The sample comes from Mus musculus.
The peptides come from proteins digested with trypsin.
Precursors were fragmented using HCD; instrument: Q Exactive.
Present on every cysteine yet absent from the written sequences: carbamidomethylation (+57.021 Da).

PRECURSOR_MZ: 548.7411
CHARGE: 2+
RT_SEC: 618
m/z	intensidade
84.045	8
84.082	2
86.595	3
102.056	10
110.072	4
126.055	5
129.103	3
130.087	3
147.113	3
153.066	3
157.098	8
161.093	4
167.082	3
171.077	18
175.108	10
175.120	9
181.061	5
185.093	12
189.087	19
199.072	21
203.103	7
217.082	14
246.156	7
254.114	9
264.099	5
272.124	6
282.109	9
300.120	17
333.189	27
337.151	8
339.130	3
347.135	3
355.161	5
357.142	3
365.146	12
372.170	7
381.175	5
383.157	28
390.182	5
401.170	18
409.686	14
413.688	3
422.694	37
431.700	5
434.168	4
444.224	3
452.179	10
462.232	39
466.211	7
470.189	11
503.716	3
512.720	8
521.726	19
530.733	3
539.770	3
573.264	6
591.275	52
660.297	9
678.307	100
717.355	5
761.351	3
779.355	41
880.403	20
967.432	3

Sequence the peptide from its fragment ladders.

The precursor appears at m/z 548.7411 with charge 2+; its neutral mass is 1095.468 Da.

y series, read from the C-terminus, starting from water plus a proton (19.018):
y1 175.120: +156.102 = R
y2 246.156: +71.036 = A
y3 333.189: +87.033 = S
y4 462.232: +129.043 = a mass that would fit E
y5 591.275: +129.043 = E
y6 678.307: +87.032 = S
y7 779.355: +101.048 = T
y8 880.403: +101.048 = T
y9 967.432: +87.029 = S
From the final y ion to the full peptide (MH+): 129.04 = E

These steps get as far as ESTTSE[gap 129.043]SAR, leaving the gaps open.

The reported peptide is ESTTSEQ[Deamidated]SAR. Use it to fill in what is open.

Q[Deamidated] weighs 129.043, for the gap of 129.043.
Calculated mass 1095.468 Da; observed 1095.468 Da.

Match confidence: 99%
Peak identities:
m/z 84.045: immonium E-H2O
m/z 102.056: a(1)
m/z 175.108: int. TT-CO
m/z 175.120: y(1)
m/z 185.093: int. TT-H2O
m/z 189.087: a(2)
m/z 199.072: b(2)-H2O
m/z 203.103: int. TT
m/z 217.082: b(2)
m/z 246.156: y(2)
m/z 300.120: b(3)-H2O
m/z 333.189: y(3)
m/z 381.175: y(7)-H2O^2
m/z 390.182: y(7)^2
m/z 401.170: b(4)-H2O
m/z 431.700: y(8)-H2O^2
m/z 444.224: y(4)-H2O
m/z 462.232: y(4)
m/z 573.264: y(5)-H2O
m/z 591.275: y(5)
m/z 660.297: y(6)-H2O
m/z 678.307: y(6)
m/z 761.351: y(7)-H2O
m/z 779.355: y(7)
m/z 880.403: y(8)
m/z 967.432: y(9)